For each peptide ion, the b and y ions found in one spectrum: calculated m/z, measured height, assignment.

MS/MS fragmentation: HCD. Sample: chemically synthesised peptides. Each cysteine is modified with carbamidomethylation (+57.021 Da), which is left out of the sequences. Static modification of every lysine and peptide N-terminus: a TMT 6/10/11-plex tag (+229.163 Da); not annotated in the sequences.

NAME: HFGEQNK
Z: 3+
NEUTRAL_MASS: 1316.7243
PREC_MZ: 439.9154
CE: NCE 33
|ProductMz|INTENSITY|assignment|
|-----|-----|-----|
|184.118|50|b(1)++|
|245.663|30|y(2)++|
|257.652|160|b(2)++|
|286.163|480|b(3)++|
|350.684|400|b(4)++|
|367.229|999|b(1)|
|376.276|589|y(1)|
|414.714|250|b(5)++|
|490.319|919|y(2)|
|514.298|230|b(2)|
|571.319|330|b(3)|
|618.377|220|y(3)|
|700.362|360|b(4)|
|747.420|50|y(4)|
|804.441|40|y(5)|
|828.420|30|b(5)|

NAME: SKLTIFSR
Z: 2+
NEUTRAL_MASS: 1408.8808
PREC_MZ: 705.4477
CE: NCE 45
|ProductMz|INTENSITY|assignment|
|-----|-----|-----|
|175.119|999|y(1)|
|262.151|210|y(2)|
|317.202|320|b(1)|
|409.219|160|y(3)|
|444.800|909|b(4)++|
|501.342|220|b(5)++|
|522.303|170|y(4)|
|547.350|20|y(7)++|
|574.876|110|b(6)++|
|618.392|50|b(7)++|
|623.351|140|y(5)|
|674.460|260|b(2)|
|736.435|120|y(6)|
|787.544|200|b(3)|
|888.592|260|b(4)|
|1001.676|80|b(5)|
|1093.693|50|y(7)|

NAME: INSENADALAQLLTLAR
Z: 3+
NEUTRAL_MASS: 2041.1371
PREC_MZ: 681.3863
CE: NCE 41
|ProductMz|INTENSITY|assignment|
|-----|-----|-----|
|175.119|470|y(1)|
|246.156|160|y(2)|
|343.254|320|b(1)|
|359.240|130|y(3)|
|457.297|330|b(2)|
|460.288|410|y(4)|
|544.329|330|b(3)|
|573.372|559|y(5)|
|673.372|689|b(4)|
|686.456|400|y(6)|
|787.415|559|b(5)|
|814.515|490|y(7)|
|858.452|110|b(6)|
|885.552|659|y(8)|
|973.479|999|b(7)|
|998.636|150|y(9)|
|1044.516|649|b(8)|
|1069.673|90|y(10)|
|1157.600|60|b(9)|
|1184.700|70|y(11)|

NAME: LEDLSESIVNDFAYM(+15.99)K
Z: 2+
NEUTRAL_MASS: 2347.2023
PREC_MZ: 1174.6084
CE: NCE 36
|ProductMz|INTENSITY|assignment|
|-----|-----|-----|
|343.254|257|b(1)|
|376.276|379|y(1)|
|472.297|257|b(2)|
|523.311|76|y(2)|
|587.324|999|b(3)|
|686.374|61|y(3)|
|700.408|288|b(4)|
|757.412|61|y(4)|
|787.440|166|b(5)|
|904.480|91|y(5)|
|916.482|303|b(6)|
|1003.515|272|b(7)|
|1116.599|227|b(8)|
|1215.667|166|b(9)|
|1444.737|182|b(11)|
|1591.805|76|b(12)|
|1662.842|76|b(13)|

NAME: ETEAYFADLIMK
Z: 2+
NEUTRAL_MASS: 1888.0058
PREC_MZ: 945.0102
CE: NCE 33
|ProductMz|INTENSITY|assignment|
|-----|-----|-----|
|359.213|629|b(1)|
|376.276|999|y(1)|
|460.260|130|b(2)|
|507.316|909|y(2)|
|589.303|719|b(3)|
|620.400|310|y(3)|
|660.340|869|b(4)|
|733.484|749|y(4)|
|823.404|779|b(5)|
|848.511|360|y(5)|
|919.548|330|y(6)|
|970.472|380|b(6)|
|1041.509|150|b(7)|
|1066.617|380|y(7)|
|1156.536|949|b(8)|
|1229.680|270|y(8)|
|1269.620|569|b(9)|
|1382.704|130|b(10)|

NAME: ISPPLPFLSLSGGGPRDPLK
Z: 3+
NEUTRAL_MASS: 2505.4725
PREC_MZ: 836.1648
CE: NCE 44
|ProductMz|INTENSITY|assignment|
|-----|-----|-----|
|343.254|729|b(1)|
|376.276|440|y(1)|
|430.286|809|b(2)|
|477.800|10|y(6)++|
|489.360|90|y(2)|
|506.311|30|y(7)++|
|527.339|80|b(3)|
|534.822|10|y(8)++|
|563.333|20|y(9)++|
|586.413|999|y(3)|
|606.849|30|y(10)++|
|624.392|20|b(4)|
|663.391|10|y(11)++|
|701.440|80|y(4)|
|706.907|60|y(12)++|
|737.476|420|b(5)|
|763.449|50|y(13)++|
|836.983|40|y(14)++|
|857.541|10|y(5)|
|885.509|240|y(15)++|
|942.051|20|y(16)++|
|954.593|40|y(6)|
|961.041|20|b(17)++|
|981.597|60|b(7)|
|990.578|50|y(17)++|
|1009.567|20|b(18)++|
|1011.615|20|y(7)|
|1039.104|50|y(18)++|
|1068.636|30|y(8)|
|1082.620|20|y(19)++|
|1125.658|70|y(9)|
|1212.690|120|y(10)|
|1325.774|80|y(11)|
|1412.806|210|y(12)|
|1525.890|70|y(13)|
|1672.958|40|y(14)|
|1770.011|250|y(15)|
|1883.095|30|y(16)|
|1921.074|30|b(17)|
|1980.148|40|y(17)|

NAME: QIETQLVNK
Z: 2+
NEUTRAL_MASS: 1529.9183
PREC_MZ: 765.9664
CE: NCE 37
|ProductMz|INTENSITY|assignment|
|-----|-----|-----|
|358.229|999|b(1)|
|376.276|400|y(1)|
|471.313|350|b(2)|
|490.319|559|y(2)|
|589.387|350|y(3)|
|600.355|420|b(3)|
|701.403|190|b(4)|
|702.471|200|y(4)|
|829.462|380|b(5)|
|830.530|120|y(5)|
|931.577|170|y(6)|
|942.546|280|b(6)|
|1041.614|170|b(7)|
|1060.620|160|y(7)|
|1155.657|70|b(8)|
|1173.704|180|y(8)|

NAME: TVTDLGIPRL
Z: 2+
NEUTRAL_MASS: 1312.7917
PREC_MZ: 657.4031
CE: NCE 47
|ProductMz|INTENSITY|assignment|
|-----|-----|-----|
|132.102|30|y(1)|
|288.203|60|y(2)|
|331.218|619|b(1)|
|385.256|380|y(3)|
|430.286|270|b(2)|
|498.340|50|y(4)|
|531.334|130|b(3)|
|555.361|689|y(5)|
|646.361|999|b(4)|
|668.445|440|y(6)|
|759.445|180|b(5)|
|783.472|30|y(7)|
|816.466|430|b(6)|
|884.520|30|y(8)|
|929.551|30|b(7)|
|983.588|30|y(9)|

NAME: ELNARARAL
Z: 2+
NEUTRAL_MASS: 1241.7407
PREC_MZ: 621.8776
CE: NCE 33
|ProductMz|INTENSITY|assignment|
|-----|-----|-----|
|359.213|300|b(1)|
|386.233|90|y(7)++|
|430.277|170|y(4)|
|442.775|689|y(8)++|
|472.297|90|b(2)|
|520.812|999|b(7)++|
|556.330|460|b(8)++|
|586.340|140|b(3)|
|657.415|110|y(6)|
|771.458|140|y(7)|
|813.478|100|b(5)|
|884.542|270|y(8)|

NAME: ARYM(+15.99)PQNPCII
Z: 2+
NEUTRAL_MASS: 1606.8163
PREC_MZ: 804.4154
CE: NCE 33
|ProductMz|INTENSITY|assignment|
|-----|-----|-----|
|245.186|79|y(2)|
|405.217|53|y(3)|
|457.308|26|b(2)|
|496.763|53|b(6)++|
|502.269|394|y(4)|
|553.784|394|b(7)++|
|602.311|105|b(8)++|
|616.312|53|y(5)|
|682.326|999|b(9)++|
|738.868|342|b(10)++|
|767.407|131|b(4)|
|841.424|53|y(7)|
|992.518|53|b(6)|
|1106.561|237|b(7)|
|1363.645|26|b(9)|

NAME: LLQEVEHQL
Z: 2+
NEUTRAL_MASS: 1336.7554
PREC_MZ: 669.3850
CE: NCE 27
|ProductMz|INTENSITY|assignment|
|-----|-----|-----|
|260.160|130|y(2)|
|343.254|30|b(1)|
|397.219|200|y(3)|
|456.338|30|b(2)|
|526.262|30|y(4)|
|539.808|400|b(7)++|
|584.397|30|b(3)|
|603.838|999|b(8)++|
|625.330|30|y(5)|
|713.440|90|b(4)|
|812.508|110|b(5)|
|941.551|290|b(6)|
|995.516|10|y(8)|
|1078.609|140|b(7)|